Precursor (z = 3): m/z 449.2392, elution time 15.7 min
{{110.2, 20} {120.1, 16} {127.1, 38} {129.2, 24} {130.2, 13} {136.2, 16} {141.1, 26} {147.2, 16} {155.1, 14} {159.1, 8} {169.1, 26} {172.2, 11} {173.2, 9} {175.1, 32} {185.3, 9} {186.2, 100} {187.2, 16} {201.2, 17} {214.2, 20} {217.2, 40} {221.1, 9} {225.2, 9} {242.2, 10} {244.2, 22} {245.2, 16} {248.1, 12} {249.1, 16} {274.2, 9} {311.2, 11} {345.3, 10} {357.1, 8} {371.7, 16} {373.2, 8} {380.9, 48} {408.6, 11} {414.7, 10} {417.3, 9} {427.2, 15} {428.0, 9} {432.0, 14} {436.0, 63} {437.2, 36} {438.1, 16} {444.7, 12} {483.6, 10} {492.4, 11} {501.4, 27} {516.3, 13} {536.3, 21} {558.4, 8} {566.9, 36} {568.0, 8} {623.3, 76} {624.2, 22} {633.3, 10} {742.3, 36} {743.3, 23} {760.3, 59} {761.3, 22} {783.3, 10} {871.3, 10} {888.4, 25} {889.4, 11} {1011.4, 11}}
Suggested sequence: NVMLQHSVYVR, 99%
Modified residues: none
Elemental formula: C59H96N18O16S
Theoretical neutral mass: 1344.6972 Da
Cleavages seen: 9 of 10
Protein: Hyrax (hyx, Q9VHI1)
Residues: 66-76
Protein's organism: Drosophila melanogaster
Order not fixed by the main ion series: N1-V2
Explained peaks: 175.1 is y1 | 186.2 is a2 | 274.2 is y2 | 380.9 is y6^2 | 437.2 is y3 | 444.7 is y7^2 | 501.4 is y8^2 | 536.3 is y4 | 566.9 is y9^2 | 623.3 is y5 | 624.2 is y5 iso1 | 760.3 is y6 | 761.3 is y6 iso1 | 888.4 is y7 | 889.4 is y7 iso1

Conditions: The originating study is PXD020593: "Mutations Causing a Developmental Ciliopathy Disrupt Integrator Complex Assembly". Organisms in this study: Drosophila melanogaster and Homo sapiens. Recorded for this sample: strain: S2. Cleaved with trypsin. The instrument in this experiment was Orbitrap Fusion. Low-resolution MS/MS; allow 0.5 m/z on fragment masses.